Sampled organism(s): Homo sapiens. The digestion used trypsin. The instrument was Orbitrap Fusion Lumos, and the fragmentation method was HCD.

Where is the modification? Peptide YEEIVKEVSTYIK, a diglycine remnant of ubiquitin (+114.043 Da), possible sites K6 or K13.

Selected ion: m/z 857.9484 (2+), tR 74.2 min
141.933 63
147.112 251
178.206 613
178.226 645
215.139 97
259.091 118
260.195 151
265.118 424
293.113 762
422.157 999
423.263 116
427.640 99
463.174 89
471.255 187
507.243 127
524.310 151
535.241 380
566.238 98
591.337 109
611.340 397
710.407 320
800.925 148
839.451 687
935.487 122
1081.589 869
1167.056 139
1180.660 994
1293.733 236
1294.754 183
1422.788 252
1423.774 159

Result: site K6, YEEIVK(+114.04)EVSTYIK. y5 at 611.340, y6 at 710.407 and y7 at 839.451 can be matched with the modification on K6, but not with it on K13.

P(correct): 99%
Identified fragments: b3 = 422.157, y9 = 1180.660, y8 = 1081.589, b2 = 293.113, y7 = 839.451, a2 = 265.118, y5 = 611.340, b4 = 535.241, y6 = 710.407, y11 = 1422.788, y1 = 147.112, y10 = 1293.733, int. VK(+114.04)E = 471.255, y2 = 260.195, y4 = 524.310, a4 = 507.243, int. EE = 259.091, y3 = 423.263